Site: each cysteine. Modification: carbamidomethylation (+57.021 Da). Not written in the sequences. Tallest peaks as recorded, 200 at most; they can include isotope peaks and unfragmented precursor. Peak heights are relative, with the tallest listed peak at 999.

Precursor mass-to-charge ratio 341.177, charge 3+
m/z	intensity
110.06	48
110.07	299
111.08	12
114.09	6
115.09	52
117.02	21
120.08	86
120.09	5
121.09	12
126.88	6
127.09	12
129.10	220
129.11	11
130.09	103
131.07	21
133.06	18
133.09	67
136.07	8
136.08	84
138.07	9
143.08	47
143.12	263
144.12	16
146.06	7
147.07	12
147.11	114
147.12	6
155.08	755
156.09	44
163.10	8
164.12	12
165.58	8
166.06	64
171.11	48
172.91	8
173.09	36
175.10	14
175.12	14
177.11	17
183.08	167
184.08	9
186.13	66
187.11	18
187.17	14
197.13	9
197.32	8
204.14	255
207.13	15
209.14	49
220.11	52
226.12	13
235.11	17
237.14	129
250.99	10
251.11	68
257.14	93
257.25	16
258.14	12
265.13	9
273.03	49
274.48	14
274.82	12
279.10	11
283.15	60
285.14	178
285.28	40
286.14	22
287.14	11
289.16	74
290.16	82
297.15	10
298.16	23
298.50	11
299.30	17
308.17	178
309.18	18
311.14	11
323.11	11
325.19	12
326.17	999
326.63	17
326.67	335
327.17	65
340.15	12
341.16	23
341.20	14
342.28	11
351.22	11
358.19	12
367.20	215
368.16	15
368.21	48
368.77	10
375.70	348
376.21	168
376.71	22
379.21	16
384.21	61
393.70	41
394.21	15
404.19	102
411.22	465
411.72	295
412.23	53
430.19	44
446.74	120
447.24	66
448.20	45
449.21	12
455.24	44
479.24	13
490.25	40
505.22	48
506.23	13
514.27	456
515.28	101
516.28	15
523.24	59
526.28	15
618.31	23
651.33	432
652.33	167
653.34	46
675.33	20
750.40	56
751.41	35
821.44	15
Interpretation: EAAVHFYGK
Confidence: very strong
Calculated mass: 1020.5029 Da
Organism: Homo sapiens
Stretches of unproven order: none
Labelled peaks: 110.07 -> Imm-H, 111.08 -> Imm-H isotope, 115.09 -> int AA-CO, 120.08 -> Imm-F, 121.09 -> Imm-F isotope, 129.10 -> y1-H2O, 130.09 -> y1-NH3, 136.08 -> Imm-Y, 143.08 -> int AA, 143.12 -> int AV-CO, 144.12 -> int AV-CO isotope, 147.11 -> y1, 171.11 -> int AV, 173.09 -> a2, 183.08 -> b2-H2O, 184.08 -> b2-H2O isotope, 186.13 -> y2-H2O, 187.11 -> y2-NH3, 204.14 -> y2, 209.14 -> int VH-CO, 237.14 -> int VH, 257.14 -> int HF-CO, 258.14 -> int HF-CO isotope, 274.48 -> y7+++, 274.82 -> y7+++ isotope, 285.14 -> int HF, 286.14 -> int HF isotope, 298.16 -> y8+++, 298.50 -> y8+++ isotope, 308.17 -> int AVH, 311.14 -> int FY, 326.17 -> y5++, 326.67 -> y5++ isotope, 327.17 -> y5++ 2nd isotope, 367.20 -> y3, 368.16 -> int FYG, 368.21 -> y3 isotope, 375.70 -> y6++, 376.21 -> y6++ isotope, 376.71 -> y6++ 2nd isotope, 384.21 -> int VHF, 411.22 -> y7++, 411.72 -> y7++ isotope, 412.23 -> y7++ 2nd isotope, 446.74 -> y8++, 447.24 -> y8++ isotope, 448.20 -> int HFY, 449.21 -> int HFY isotope, 455.24 -> int AVHF, 490.25 -> b5-H2O, 505.22 -> int HFYG, 506.23 -> int HFYG isotope, 514.27 -> y4, 515.28 -> y4 isotope, 516.28 -> y4 2nd isotope, 651.33 -> y5, 652.33 -> y5 isotope, 653.34 -> y5 2nd isotope, 750.40 -> y6, 751.41 -> y6 isotope, 821.44 -> y7

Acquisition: In terms of species, the sample is from Homo sapiens. Ions fragmented via HCD.